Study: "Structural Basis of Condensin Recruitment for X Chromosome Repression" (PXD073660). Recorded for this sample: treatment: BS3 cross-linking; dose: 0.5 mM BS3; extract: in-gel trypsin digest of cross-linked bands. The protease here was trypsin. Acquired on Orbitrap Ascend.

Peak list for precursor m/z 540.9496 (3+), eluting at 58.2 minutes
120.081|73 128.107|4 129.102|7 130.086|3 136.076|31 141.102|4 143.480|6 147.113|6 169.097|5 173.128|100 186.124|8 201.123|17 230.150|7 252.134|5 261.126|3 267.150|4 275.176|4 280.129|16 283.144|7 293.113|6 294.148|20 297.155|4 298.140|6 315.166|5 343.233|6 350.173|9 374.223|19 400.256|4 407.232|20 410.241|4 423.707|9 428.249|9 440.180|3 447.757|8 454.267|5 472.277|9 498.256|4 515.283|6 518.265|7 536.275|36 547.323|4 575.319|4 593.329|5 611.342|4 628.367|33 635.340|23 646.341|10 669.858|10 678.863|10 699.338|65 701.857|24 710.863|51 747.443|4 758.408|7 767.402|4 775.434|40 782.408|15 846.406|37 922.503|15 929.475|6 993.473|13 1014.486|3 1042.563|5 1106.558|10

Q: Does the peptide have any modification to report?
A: The answer is yes: carbamidomethylation on K4 and oxidation on M11.

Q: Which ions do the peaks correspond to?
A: 147.11 = y1 +K, 294.15 = y2 +M(ox), 407.23 = y3 +I, 536.28 = y4 +E, 699.34 = y5 +Y, 350.17 = y5²⁺, 846.41 = y6 +F, 423.71 = y6²⁺, 993.47 = y7 +F, 1106.56 = y8 +L, 646.34 = y9²⁺ +K(cam), 710.86 = y10²⁺ +E, 767.40 = y11²⁺ +I, 201.12 = b2 +SI, 515.28 = b4 +EK(cam), 628.37 = b5 +L, 775.43 = b6 +F, 922.50 = b7 +F, 129.10 = y1-H2O, 130.09 = y1-NH3, 230.15 = y2-CH4SO, 343.23 = y3-CH4SO, 472.28 = y4-CH4SO, 518.27 = y4-H2O, 635.34 = y5-CH4SO, 782.41 = y6-CH4SO, 929.48 = y7-CH4SO, 1042.56 = y8-CH4SO, 678.86 = y10-CH4SO²⁺, 701.86 = y10-H2O²⁺, 498.26 = b4-NH3, 611.34 = b5-NH3, 758.41 = b6-NH3, 173.13 = a2, 747.44 = a6, 261.13 = int. IM(ox), 293.11 = int. YE, 297.16 = int. EK(cam)-H2O, 315.17 = int. EK(cam), 410.24 = int. IEK(cam)-H2O, 428.25 = int. IEK(cam), 440.18 = int. FYE, 575.32 = int. EK(cam)LF, 120.08 = F immonium, 136.08 = Y immonium

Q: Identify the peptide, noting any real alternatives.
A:
* SIEK(cam)LFFYEIM(ox)K, probability 85%

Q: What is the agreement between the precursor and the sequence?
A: The calculated m/z is 540.9496, so the error is 0.0 ppm.

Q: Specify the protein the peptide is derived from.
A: Condensin complex subunit 1 (dpy-28, Q9U2M1), residues 928 to 939.